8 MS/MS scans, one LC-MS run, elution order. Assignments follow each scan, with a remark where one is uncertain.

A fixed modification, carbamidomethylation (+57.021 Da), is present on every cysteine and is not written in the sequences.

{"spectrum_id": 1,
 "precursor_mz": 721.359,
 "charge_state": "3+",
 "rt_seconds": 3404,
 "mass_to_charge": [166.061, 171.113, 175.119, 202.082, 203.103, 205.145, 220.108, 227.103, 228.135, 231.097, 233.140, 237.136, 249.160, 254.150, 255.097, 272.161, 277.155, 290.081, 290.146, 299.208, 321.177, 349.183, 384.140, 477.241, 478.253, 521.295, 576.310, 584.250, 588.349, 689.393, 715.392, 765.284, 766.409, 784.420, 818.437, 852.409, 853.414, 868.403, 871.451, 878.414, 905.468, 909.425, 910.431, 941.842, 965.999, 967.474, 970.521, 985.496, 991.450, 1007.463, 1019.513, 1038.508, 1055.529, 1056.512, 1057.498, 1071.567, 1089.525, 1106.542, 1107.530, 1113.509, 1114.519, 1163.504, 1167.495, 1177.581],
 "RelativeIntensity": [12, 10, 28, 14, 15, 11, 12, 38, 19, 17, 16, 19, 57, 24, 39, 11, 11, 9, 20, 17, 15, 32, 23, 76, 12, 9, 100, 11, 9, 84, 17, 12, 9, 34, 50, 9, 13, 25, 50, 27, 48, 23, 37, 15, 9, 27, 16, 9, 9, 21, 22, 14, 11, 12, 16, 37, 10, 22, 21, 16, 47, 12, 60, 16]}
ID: [+42.0106]-TEELNKEVASNSELVQSSR
Estimated probability: 0.50
Not ruled out: TEELNK[+42.0106]EVASNSELVQSSR [0.25]
The peaks do not settle the modification site.
Assigned peaks (best match):
ion	m/z
y5	576.310
y6	689.393
y4	477.241
y7	818.437
y8	905.468
b2-H2O	255.097
y3	349.183
y1	175.119
b8-H2O	967.474
b7-H2O	868.403
b3-H2O	384.140
y9	1019.513
y10	1106.542
LN internal	228.135
y11	1177.581
b9-H2O	1038.508
SN internal	202.082
b9	1056.512
y10-NH3	1089.525
VA internal	171.113

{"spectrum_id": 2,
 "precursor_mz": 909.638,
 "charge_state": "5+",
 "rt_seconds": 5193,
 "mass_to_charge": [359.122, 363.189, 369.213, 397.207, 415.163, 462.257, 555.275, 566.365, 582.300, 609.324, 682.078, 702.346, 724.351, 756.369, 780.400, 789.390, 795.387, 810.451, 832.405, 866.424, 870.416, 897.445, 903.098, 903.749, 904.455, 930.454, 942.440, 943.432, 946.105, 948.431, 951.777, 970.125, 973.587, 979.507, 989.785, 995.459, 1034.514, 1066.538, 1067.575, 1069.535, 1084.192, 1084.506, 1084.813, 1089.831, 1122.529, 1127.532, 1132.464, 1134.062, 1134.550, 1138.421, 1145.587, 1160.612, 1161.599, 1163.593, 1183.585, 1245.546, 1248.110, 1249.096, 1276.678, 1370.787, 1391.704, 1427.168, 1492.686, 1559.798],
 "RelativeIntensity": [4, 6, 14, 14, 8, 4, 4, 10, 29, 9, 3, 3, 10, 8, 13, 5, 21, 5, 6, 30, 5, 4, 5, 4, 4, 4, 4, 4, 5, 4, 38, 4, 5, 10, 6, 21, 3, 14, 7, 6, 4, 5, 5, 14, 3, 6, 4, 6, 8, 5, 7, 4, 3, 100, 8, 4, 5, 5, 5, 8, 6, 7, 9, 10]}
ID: LKECCEKPLLEK[+42.0470]SHCIAEVENDEMPADLPSLAADFVESK
Estimated probability: 0.20
Not ruled out: LK[+42.0470]ECCEKPLLEKSHCIAEVENDEMPADLPSLAADFVESK [0.05]; LKECCEK[+42.0470]PLLEKSHCIAEVENDEMPADLPSLAADFVESK [0.05]
The peaks do not settle the modification site.
Assigned peaks (best match):
ion	m/z
y11	1163.593
y8	866.424
y11^2+	582.300
y7	795.387
PSLA internal	369.213
y10	1066.538
PADL internal	397.207
y15^2+	780.400
y6	724.351
y15	1559.798
y9	979.507
y5	609.324
MPAD internal	415.163
y11-H2O	1145.587
y13	1391.704
y3	363.189
y12	1276.678
y4	462.257
PSLAAD internal	555.275
END internal	359.122
b7	948.431
b16^2+	1034.514

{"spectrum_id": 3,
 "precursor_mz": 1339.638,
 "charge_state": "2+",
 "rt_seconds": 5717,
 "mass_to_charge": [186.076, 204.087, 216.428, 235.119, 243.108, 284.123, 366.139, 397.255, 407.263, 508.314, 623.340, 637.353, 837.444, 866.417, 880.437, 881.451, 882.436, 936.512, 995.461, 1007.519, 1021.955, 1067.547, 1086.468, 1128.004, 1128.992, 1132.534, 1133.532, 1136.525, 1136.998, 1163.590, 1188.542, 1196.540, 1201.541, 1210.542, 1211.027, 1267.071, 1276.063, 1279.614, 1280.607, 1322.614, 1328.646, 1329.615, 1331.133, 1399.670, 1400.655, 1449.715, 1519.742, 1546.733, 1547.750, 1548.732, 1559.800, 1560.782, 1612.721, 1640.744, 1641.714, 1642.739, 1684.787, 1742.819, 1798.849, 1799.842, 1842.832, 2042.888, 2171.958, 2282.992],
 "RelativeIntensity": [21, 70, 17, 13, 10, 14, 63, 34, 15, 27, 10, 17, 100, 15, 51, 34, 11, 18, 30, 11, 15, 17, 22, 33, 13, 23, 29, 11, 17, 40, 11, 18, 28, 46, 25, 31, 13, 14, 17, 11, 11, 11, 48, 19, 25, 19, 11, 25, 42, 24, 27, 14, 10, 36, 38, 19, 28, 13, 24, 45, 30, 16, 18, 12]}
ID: [+27.9949]-LVRPEVDVMCTAFHDNEETFLK
Estimated probability: 0.55
Assigned peaks:
ion	m/z
b7	837.444
y7	880.437
precursor-NH3^2+	1331.133
b10-NH3	1210.542
b15 iso1	1799.842
b3	397.255
b19-NH3^2+	1128.004
y8	995.461
y9 iso1	1133.532
b20-NH3^2+	1201.541
y4	508.314
y20-NH3^2+	1211.027
b13	1546.733
b15	1798.849
y9	1132.534
b12	1399.670
b8	936.512
y10 iso1	1280.607
y5	637.353
b9	1067.547
y3	407.263
y10	1279.614
b11	1328.646
b19^2+	1136.525
b5	623.340

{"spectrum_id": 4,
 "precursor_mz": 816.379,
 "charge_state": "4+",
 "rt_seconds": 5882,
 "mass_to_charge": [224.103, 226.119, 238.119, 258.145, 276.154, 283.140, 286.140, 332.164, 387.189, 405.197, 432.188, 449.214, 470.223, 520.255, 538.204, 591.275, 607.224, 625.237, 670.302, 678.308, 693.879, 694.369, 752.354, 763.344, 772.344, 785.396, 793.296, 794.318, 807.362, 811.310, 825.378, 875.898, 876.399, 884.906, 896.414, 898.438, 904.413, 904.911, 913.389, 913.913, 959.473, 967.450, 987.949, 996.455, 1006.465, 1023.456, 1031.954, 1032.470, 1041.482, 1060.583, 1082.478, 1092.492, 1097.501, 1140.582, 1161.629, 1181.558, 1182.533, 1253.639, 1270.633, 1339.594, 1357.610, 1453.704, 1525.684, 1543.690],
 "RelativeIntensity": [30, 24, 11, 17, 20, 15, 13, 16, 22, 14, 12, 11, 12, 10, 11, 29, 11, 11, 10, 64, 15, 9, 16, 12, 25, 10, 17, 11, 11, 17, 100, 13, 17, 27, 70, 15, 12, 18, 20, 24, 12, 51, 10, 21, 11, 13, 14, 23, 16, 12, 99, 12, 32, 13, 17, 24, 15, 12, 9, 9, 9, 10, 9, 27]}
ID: unknown

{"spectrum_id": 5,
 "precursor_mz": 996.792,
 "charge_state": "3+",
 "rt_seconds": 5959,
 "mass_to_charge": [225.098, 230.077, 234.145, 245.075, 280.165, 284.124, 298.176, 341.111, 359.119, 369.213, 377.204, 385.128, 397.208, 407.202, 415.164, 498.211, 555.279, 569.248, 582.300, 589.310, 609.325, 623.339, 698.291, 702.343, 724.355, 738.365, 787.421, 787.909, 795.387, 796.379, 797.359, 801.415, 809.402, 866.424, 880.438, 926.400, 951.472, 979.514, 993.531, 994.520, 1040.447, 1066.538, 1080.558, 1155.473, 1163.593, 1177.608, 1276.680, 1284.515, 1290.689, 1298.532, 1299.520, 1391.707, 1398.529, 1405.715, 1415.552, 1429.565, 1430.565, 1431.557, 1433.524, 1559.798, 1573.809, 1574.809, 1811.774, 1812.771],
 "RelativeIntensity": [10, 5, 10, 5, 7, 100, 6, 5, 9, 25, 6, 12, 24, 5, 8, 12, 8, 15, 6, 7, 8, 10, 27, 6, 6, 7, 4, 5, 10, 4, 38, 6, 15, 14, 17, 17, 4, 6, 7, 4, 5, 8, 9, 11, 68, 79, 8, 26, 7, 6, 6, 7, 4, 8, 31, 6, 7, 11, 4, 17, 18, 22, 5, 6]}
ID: SHCIAEVENDEMPADLPSLAADFVE[+14.0157]SK
Estimated probability: 0.85
PTMs: methylation on E25 | Cleavages seen: 22 of 26 | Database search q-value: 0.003
Assigned peaks:
ion	m/z
PAD internal	284.124
y11	1177.608
b7	797.359
b12	1415.552
b6	698.291
b11	1284.515
PSLA internal	369.213
PADL internal	397.208
y15 iso1	1574.809
y15	1573.809
y8	880.438
b8	926.400
y7	809.402
b5	569.248
b4	498.211
b3	385.128
b10	1155.473
y5	623.339
y2	234.145
b2	225.098
y10	1080.558
END internal	359.119
PSLAAD internal	555.279
MPAD internal	415.164
y13	1405.715
y9	993.531
y6	738.365
y11^2+	589.310
y12	1290.689
LPS-H2O internal	280.165
b16 iso1	1812.771
LPS internal	298.176
y3	377.204
DE internal	245.075
ND internal	230.077
END-H2O internal	341.111
b16	1811.774
b9	1040.447
b12-NH3	1398.529

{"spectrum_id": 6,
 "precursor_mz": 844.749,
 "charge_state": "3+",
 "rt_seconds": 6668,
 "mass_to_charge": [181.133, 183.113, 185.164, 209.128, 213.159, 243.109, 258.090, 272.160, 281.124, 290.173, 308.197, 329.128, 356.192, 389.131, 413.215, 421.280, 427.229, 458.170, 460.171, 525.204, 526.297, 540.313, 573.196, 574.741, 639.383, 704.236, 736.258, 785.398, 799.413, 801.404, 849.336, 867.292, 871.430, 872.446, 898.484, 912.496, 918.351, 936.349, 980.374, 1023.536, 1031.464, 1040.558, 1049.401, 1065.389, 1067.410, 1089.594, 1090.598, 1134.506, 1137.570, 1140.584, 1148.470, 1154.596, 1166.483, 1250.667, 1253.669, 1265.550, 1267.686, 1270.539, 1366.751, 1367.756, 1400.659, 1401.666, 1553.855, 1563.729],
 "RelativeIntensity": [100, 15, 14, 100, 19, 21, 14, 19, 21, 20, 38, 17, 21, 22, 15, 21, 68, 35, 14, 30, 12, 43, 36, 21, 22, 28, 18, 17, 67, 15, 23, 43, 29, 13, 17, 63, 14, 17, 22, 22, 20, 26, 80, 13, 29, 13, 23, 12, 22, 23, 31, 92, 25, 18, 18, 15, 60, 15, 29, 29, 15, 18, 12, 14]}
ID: MPCAEDYLSVVLNQLCVLHE[+14.0157]K
Estimated probability: 0.80
Not ruled out: PMCAEDYLSVVLNQLCVLHE[+14.0157]K [0.05]
These differ by one swap of neighbours.
Assigned peaks (best match):
ion	m/z
y9	1154.596
b9-H2O	1049.401
y3	427.229
y6	799.413
y7	912.496
y10	1267.686
y4	540.313
b7	867.292
PCAED internal	573.196
PCAE internal	458.170
b10-H2O	1148.470
y11 iso1	1367.756
y11	1366.751
b9	1067.410
b6	704.236
y8	1040.558
b10	1166.483
y8-NH3	1023.536
b8	980.374
y5	639.383
y9-NH3	1137.570
b3	389.131
LNQ internal	356.192
NQ internal	243.109
HE[+14.0157] internal	281.124
y2	290.173
VL internal	213.159
y2-H2O	272.160
PCAEDY internal	736.258
y10-NH3	1250.667
PCA internal	329.128
b11	1265.550
VL-CO internal	185.164
b4	460.171
PC internal	258.090

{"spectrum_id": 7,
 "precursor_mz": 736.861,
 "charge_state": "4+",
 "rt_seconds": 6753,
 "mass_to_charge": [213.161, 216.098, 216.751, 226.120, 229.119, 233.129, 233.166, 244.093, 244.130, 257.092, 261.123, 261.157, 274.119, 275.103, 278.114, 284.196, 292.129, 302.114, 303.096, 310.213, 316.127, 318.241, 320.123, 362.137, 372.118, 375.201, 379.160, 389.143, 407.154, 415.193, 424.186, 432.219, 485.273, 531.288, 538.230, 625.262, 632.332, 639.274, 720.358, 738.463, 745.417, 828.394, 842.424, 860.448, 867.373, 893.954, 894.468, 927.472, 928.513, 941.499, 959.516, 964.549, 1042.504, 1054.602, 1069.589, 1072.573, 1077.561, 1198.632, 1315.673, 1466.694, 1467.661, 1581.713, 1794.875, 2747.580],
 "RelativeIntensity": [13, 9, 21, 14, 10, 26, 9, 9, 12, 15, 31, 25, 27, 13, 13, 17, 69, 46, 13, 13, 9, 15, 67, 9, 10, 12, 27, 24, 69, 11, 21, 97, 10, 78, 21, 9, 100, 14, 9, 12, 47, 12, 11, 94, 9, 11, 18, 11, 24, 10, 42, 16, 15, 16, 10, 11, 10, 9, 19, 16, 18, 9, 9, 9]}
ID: [+42.0106]-NYSPYYNTIDDLKDQIVDLTVGNNK
Estimated probability: 0.85
PTMs: acetylation on the N-terminus | Cleavages seen: 12 of 24 | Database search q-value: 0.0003
Assigned peaks:
ion	m/z
y6	632.332
y4	432.219
y8	860.448
y5	531.288
b3	407.154
a2	292.129
b2	320.123
y7	745.417
b2-H2O	302.114
y9	959.516
PY internal	261.123
a3	379.160
PY-CO internal	233.129
y2	261.157
b3-H2O	389.143
PYY internal	424.186
PYYN internal	538.230
y12	1315.673
y10-H2O	1054.602
PYYNT internal	639.274
b2-NH3	303.096
IV internal	213.161
YN internal	278.114
y3	375.201
y2-NH3	244.130
y16^2+	893.954
y4-NH3	415.193
y8-H2O	842.424
LKDQ internal	485.273
ID internal	229.119
y9-H2O	941.499
NT internal	216.098
DQ internal	244.093

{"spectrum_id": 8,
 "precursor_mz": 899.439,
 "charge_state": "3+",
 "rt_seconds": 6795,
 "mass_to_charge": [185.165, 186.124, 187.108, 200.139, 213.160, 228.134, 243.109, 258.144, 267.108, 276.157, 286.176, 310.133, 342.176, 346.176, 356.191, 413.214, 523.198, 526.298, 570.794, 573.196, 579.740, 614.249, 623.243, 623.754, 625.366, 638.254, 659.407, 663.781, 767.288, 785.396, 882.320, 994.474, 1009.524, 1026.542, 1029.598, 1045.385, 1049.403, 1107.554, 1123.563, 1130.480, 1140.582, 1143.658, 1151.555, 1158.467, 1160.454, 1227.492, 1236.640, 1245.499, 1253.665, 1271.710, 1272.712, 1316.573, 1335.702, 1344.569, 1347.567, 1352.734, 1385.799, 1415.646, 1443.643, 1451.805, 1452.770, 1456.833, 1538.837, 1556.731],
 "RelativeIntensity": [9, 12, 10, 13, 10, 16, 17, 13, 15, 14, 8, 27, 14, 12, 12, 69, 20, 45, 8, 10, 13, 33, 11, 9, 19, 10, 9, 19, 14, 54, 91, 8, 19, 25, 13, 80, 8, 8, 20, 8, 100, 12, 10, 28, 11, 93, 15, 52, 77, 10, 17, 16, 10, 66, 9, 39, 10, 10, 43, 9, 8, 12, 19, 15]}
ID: not identified

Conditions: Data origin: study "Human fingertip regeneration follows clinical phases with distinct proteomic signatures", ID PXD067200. The sample was prepared from Homo sapiens. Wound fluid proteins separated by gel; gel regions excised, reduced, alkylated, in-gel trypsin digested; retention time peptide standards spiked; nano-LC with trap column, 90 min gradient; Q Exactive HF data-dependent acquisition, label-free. The sample: material: wound fluid; clinical group: fingertip amputation wound; treatment: silicone finger cap. Proteolysis: trypsin. MS instrument: Q Exactive HF.